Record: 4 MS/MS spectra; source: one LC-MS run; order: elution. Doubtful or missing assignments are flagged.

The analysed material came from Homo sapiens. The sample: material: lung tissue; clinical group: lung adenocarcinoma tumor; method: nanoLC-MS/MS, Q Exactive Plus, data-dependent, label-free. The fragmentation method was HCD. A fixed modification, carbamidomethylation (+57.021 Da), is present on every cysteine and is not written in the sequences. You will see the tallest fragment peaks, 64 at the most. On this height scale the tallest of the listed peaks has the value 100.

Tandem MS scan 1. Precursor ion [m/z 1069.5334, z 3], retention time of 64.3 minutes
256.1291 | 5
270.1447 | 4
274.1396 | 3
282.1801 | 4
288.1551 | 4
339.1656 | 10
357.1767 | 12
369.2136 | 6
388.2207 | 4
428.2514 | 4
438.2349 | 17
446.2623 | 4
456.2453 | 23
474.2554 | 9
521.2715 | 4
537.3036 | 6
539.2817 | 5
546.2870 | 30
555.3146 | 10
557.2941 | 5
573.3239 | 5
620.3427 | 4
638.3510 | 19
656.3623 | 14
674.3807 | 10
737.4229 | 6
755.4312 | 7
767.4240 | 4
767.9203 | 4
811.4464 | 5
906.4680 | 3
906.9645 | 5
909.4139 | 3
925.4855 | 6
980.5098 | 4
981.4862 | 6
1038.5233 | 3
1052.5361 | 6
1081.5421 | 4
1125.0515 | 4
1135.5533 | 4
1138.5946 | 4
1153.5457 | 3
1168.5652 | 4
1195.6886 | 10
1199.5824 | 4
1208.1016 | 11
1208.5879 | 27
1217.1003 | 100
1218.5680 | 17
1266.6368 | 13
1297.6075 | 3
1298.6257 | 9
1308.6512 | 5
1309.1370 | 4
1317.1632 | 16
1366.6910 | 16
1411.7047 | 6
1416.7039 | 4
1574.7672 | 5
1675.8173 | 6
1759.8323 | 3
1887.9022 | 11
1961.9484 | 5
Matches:
  SLSSVVTVPSSSLGTQTYICNVNHKPSNTK isolated at M+1	0.90
Share of listed intensity explained: 69%
Order taken from the database: S1-S3, S4-V5, S12-L13, G14-Q16, N21-V22, P26-K30
Ion assignments:
256.1291 | 5 "internal SSV-H2O"
270.1447 | 4 "b3-H2O"
274.1396 | 3 "internal SSV"
282.1801 | 4 "?"
288.1551 | 4 "b3"
339.1656 | 10 "?"
357.1767 | 12 "b4-H2O"
369.2136 | 6 "?"
388.2207 | 4 "?"
428.2514 | 4 "?"
438.2349 | 17 "?"
446.2623 | 4 "a5"
456.2453 | 23 "b5-H2O"
474.2554 | 9 "b5"
521.2715 | 4 "?"
537.3036 | 6 "?"
539.2817 | 5 "?"
546.2870 | 30 "y5"
555.3146 | 10 "b6-H2O"
557.2941 | 5 "?"
573.3239 | 5 "b6"
620.3427 | 4 "?"
638.3510 | 19 "?"
656.3623 | 14 "b7-H2O"
674.3807 | 10 "b7"
737.4229 | 6 "?"
755.4312 | 7 "b8-H2O"
767.4240 | 4 "?"
767.9203 | 4 "?"
811.4464 | 5 "y7"
906.4680 | 3 "?"
906.9645 | 5 "?"
909.4139 | 3 "?"
925.4855 | 6 "y8"
980.5098 | 4 "?"
981.4862 | 6 "y17++"
1038.5233 | 3 "?"
1052.5361 | 6 "?"
1081.5421 | 4 "y19++"
1125.0515 | 4 "y20++"
1135.5533 | 4 "?"
1138.5946 | 4 "y10"
1153.5457 | 3 "?"
1168.5652 | 4 "y21++"
1195.6886 | 10 "?"
1199.5824 | 4 "?"
1208.1016 | 11 "y22-H2O++"
1208.5879 | 27 "y22-NH3++"
1217.1003 | 100 "y22++"
1218.5680 | 17 "?"
1266.6368 | 13 "b24++"
1297.6075 | 3 "?"
1298.6257 | 9 "y11"
1308.6512 | 5 "y24-NH3++"
1309.1370 | 4 "?"
1317.1632 | 16 "y24++"
1366.6910 | 16 "y25++"
1411.7047 | 6 "y12"
1416.7039 | 4 "?"
1574.7672 | 5 "y13"
1675.8173 | 6 "y14"
1759.8323 | 3 "?"
1887.9022 | 11 "y16-NH3"
1961.9484 | 5 "y17"

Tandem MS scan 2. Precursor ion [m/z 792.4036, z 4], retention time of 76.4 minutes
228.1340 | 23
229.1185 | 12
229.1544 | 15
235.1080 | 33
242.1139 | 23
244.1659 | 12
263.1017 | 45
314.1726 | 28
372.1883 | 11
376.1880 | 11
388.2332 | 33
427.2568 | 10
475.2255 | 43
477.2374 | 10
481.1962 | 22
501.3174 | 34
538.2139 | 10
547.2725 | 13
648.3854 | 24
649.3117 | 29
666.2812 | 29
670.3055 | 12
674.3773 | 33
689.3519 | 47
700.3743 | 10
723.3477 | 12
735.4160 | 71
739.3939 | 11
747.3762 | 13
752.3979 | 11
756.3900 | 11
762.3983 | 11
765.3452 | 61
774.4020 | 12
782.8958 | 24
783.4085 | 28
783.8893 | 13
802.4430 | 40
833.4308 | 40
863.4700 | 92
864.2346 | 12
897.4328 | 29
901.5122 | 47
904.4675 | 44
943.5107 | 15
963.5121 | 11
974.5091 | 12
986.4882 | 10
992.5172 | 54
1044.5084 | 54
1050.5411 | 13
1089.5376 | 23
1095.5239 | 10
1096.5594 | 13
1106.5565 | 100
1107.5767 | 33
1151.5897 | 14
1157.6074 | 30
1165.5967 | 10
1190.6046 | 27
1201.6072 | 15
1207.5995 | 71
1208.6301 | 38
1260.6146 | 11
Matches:
  TTAFFRDAMGFLLLFDLTNEQSFLNVR	0.90
Precursor mass error: -3.3 ppm
Share of listed intensity explained: 33%
Protein: Ras-related protein Rab-27A (RAB27A, P51159)
Position in protein: 85-111
Order taken from the database: T1-L17, N25-R27
Ion assignments:
228.1340 | 23 "?"
229.1185 | 12 "?"
229.1544 | 15 "?"
235.1080 | 33 "?"
242.1139 | 23 "?"
244.1659 | 12 "?"
263.1017 | 45 "?"
314.1726 | 28 "?"
372.1883 | 11 "?"
376.1880 | 11 "internal LFD"
388.2332 | 33 "y3"
427.2568 | 10 "?"
475.2255 | 43 "?"
477.2374 | 10 "internal FDLT"
481.1962 | 22 "?"
501.3174 | 34 "y4"
538.2139 | 10 "?"
547.2725 | 13 "?"
648.3854 | 24 "y5"
649.3117 | 29 "?"
666.2812 | 29 "?"
670.3055 | 12 "?"
674.3773 | 33 "?"
689.3519 | 47 "?"
700.3743 | 10 "?"
723.3477 | 12 "?"
735.4160 | 71 "y6"
739.3939 | 11 "?"
747.3762 | 13 "?"
752.3979 | 11 "?"
756.3900 | 11 "?"
762.3983 | 11 "?"
765.3452 | 61 "?"
774.4020 | 12 "?"
782.8958 | 24 "y13-H2O++"
783.4085 | 28 "?"
783.8893 | 13 "?"
802.4430 | 40 "?"
833.4308 | 40 "?"
863.4700 | 92 "y7"
864.2346 | 12 "?"
897.4328 | 29 "?"
901.5122 | 47 "?"
904.4675 | 44 "?"
943.5107 | 15 "?"
963.5121 | 11 "?"
974.5091 | 12 "y8-H2O"
986.4882 | 10 "?"
992.5172 | 54 "y8"
1044.5084 | 54 "?"
1050.5411 | 13 "?"
1089.5376 | 23 "y9-NH3"
1095.5239 | 10 "?"
1096.5594 | 13 "?"
1106.5565 | 100 "y9"
1107.5767 | 33 "?"
1151.5897 | 14 "?"
1157.6074 | 30 "?"
1165.5967 | 10 "?"
1190.6046 | 27 "?"
1201.6072 | 15 "?"
1207.5995 | 71 "y10"
1208.6301 | 38 "?"
1260.6146 | 11 "?"

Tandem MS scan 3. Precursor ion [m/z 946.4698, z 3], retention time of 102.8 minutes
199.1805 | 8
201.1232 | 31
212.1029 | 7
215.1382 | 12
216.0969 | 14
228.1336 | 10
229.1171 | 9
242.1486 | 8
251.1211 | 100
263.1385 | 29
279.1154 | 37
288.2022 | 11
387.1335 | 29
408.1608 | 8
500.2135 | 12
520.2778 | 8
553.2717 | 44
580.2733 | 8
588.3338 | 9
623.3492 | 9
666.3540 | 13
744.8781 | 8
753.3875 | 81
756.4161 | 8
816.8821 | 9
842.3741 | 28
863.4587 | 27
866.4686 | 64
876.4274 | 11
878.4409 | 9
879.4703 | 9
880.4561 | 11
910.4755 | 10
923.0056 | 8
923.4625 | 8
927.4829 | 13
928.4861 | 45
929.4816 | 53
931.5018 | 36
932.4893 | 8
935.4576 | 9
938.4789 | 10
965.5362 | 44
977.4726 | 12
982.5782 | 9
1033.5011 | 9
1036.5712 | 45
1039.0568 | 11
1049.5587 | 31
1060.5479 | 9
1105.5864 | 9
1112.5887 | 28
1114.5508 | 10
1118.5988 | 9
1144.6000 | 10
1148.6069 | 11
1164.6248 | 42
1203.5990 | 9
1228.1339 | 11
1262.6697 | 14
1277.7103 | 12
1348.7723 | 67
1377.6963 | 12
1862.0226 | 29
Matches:
  [Carbamyl]-MFETFNVPAM[Oxidation]YVAIQAVLSLYASGR	0.75
  [Carbamyl]-M[Oxidation]FETFNVPAMYVAIQAVLSLYASGR	0.15
Ion assignments, taking the likeliest candidate:
199.1805 | 8 "?"
201.1232 | 31 "?"
212.1029 | 7 "?"
215.1382 | 12 "?"
216.0969 | 14 "internal ASG"
228.1336 | 10 "?"
229.1171 | 9 "?"
242.1486 | 8 "?"
251.1211 | 100 "?"
263.1385 | 29 "?"
279.1154 | 37 "?"
288.2022 | 11 "?"
387.1335 | 29 "?"
408.1608 | 8 "?"
500.2135 | 12 "?"
520.2778 | 8 "?"
553.2717 | 44 "y5"
580.2733 | 8 "?"
588.3338 | 9 "?"
623.3492 | 9 "?"
666.3540 | 13 "y6"
744.8781 | 8 "?"
753.3875 | 81 "y7"
756.4161 | 8 "?"
816.8821 | 9 "?"
842.3741 | 28 "?"
863.4587 | 27 "?"
866.4686 | 64 "y8"
876.4274 | 11 "?"
878.4409 | 9 "?"
879.4703 | 9 "y16++"
880.4561 | 11 "?"
910.4755 | 10 "?"
923.0056 | 8 "?"
923.4625 | 8 "?"
927.4829 | 13 "?"
928.4861 | 45 "?"
929.4816 | 53 "?"
931.5018 | 36 "?"
932.4893 | 8 "?"
935.4576 | 9 "?"
938.4789 | 10 "?"
965.5362 | 44 "y9"
977.4726 | 12 "?"
982.5782 | 9 "?"
1033.5011 | 9 "?"
1036.5712 | 45 "y10"
1039.0568 | 11 "?"
1049.5587 | 31 "?"
1060.5479 | 9 "?"
1105.5864 | 9 "?"
1112.5887 | 28 "?"
1114.5508 | 10 "?"
1118.5988 | 9 "?"
1144.6000 | 10 "?"
1148.6069 | 11 "?"
1164.6248 | 42 "y11"
1203.5990 | 9 "?"
1228.1339 | 11 "?"
1262.6697 | 14 "?"
1277.7103 | 12 "y12"
1348.7723 | 67 "y13"
1377.6963 | 12 "?"
1862.0226 | 29 "?"

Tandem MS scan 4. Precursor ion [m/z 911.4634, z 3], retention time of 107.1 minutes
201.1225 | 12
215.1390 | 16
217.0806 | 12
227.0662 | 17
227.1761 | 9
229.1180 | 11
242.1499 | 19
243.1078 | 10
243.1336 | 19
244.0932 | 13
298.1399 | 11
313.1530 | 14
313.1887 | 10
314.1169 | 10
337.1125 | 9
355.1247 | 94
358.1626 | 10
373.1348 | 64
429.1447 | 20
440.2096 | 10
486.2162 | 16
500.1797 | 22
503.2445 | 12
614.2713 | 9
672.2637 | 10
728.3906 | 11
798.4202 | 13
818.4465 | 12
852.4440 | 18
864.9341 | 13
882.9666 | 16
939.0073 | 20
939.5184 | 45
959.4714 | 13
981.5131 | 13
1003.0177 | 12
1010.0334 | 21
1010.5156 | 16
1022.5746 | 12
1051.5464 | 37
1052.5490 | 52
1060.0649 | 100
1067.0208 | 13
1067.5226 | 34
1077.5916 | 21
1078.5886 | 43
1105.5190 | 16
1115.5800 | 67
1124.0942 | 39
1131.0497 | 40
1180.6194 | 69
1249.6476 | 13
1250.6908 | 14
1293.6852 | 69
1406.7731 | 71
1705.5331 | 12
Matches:
  EDQLQGGQLEEVILQAEHELNLAR	0.90
Precursor mass error: -3.4 ppm
Share of listed intensity explained: 63%
Protein: NADH dehydrogenase [ubiquinone] 1 alpha subcomplex subunit 5 (NDUFA5, Q16718)
Position in protein: 69-92
Order taken from the database: E1-Q3, G6-Q8, L9-V12, E17-R24
Ion assignments:
201.1225 | 12 "internal EV-CO"
215.1390 | 16 "internal LE-CO"
217.0806 | 12 "a2"
227.0662 | 17 "b2-H2O"
227.1761 | 9 "internal IL"
229.1180 | 11 "internal EV"
242.1499 | 19 "internal QL"
243.1078 | 10 "internal QGG"
243.1336 | 19 "internal LE"
244.0932 | 13 "internal DQ"
298.1399 | 11 "?"
313.1530 | 14 "?"
313.1887 | 10 "internal LQA"
314.1169 | 10 "?"
337.1125 | 9 "?"
355.1247 | 94 "b3-H2O"
358.1626 | 10 "internal EEV"
373.1348 | 64 "b3"
429.1447 | 20 "?"
440.2096 | 10 "?"
486.2162 | 16 "b4"
500.1797 | 22 "?"
503.2445 | 12 "?"
614.2713 | 9 "b5"
672.2637 | 10 "?"
728.3906 | 11 "?"
798.4202 | 13 "?"
818.4465 | 12 "?"
852.4440 | 18 "?"
864.9341 | 13 "?"
882.9666 | 16 "?"
939.0073 | 20 "y16++"
939.5184 | 45 "?"
959.4714 | 13 "?"
981.5131 | 13 "y8"
1003.0177 | 12 "?"
1010.0334 | 21 "?"
1010.5156 | 16 "?"
1022.5746 | 12 "?"
1051.5464 | 37 "y19-NH3++"
1052.5490 | 52 "y9"
1060.0649 | 100 "y19++"
1067.0208 | 13 "?"
1067.5226 | 34 "?"
1077.5916 | 21 "?"
1078.5886 | 43 "?"
1105.5190 | 16 "?"
1115.5800 | 67 "y20-NH3++"
1124.0942 | 39 "y20++"
1131.0497 | 40 "?"
1180.6194 | 69 "y10"
1249.6476 | 13 "?"
1250.6908 | 14 "?"
1293.6852 | 69 "y11"
1406.7731 | 71 "y12"
1705.5331 | 12 "?"